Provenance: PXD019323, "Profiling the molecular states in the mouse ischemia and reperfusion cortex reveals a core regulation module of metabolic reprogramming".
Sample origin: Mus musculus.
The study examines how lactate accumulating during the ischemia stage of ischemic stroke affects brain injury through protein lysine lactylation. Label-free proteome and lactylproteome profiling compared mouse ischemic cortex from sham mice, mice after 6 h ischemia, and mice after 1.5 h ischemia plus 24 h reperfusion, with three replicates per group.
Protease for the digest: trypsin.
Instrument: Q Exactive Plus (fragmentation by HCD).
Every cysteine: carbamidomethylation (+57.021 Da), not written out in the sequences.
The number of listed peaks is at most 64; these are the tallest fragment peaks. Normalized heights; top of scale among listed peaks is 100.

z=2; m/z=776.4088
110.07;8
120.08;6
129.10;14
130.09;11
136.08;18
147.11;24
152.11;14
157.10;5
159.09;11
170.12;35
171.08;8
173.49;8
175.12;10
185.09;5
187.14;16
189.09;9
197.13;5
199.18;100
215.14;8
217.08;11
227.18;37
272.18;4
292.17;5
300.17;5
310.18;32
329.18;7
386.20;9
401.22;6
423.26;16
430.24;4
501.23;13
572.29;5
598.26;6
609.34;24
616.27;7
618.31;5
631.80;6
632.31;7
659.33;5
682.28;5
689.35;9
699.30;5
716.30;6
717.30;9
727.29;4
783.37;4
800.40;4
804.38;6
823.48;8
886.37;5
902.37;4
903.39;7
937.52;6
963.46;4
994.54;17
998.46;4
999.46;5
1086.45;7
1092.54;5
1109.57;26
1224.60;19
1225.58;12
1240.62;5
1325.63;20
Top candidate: LLTDDGNK[hydroxyisobutyryl]WLYK 90%
Modifications: hydroxyisobutyrylation on K8
Elemental formula: C72H110N16O22
Monoisotopic mass: 1550.7981 Da
Precursor mass error: +3.2 ppm
Matched intensity: 67%
Backbone bonds with an ion: 10 of 11
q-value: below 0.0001
Source protein: 26S proteasome non-ATPase regulatory subunit 2 (Psmd2, Q8VDM4)
Location: 390-401
Precursor neutral mass: 1550.803 Da
Order not shown by the fragments: none
Fragment assignments: [(199.18, "a2"), (227.18, "b2"), (310.18, "y2"), (1109.57, "y8"), (609.34, "y4"), (147.11, "y1"), (1325.63, "y10"), (1224.60, "y9"), (136.08, "imm Y"), (994.54, "y7"), (187.14, "int. LT-CO"), (423.26, "y3"), (129.10, "y1-H2O"), (501.23, "int. DGNK[hydroxyisobutyryl]"), (130.09, "y1-NH3"), (217.08, "int. TD"), (159.09, "imm W"), (189.09, "int. TD-CO"), (386.20, "int. GNK[hydroxyisobutyryl]"), (823.48, "y5"), (215.14, "int. LT"), (329.18, "int. NK[hydroxyisobutyryl]"), (937.52, "y6"), (401.22, "int. K[hydroxyisobutyryl]W"), (1092.54, "y8-NH3"), (197.13, "int. LT-H2O"), (300.17, "int. WL"), (292.17, "y2-H2O"), (572.29, "int. GNK[hydroxyisobutyryl]W"), (272.18, "int. WL-CO")]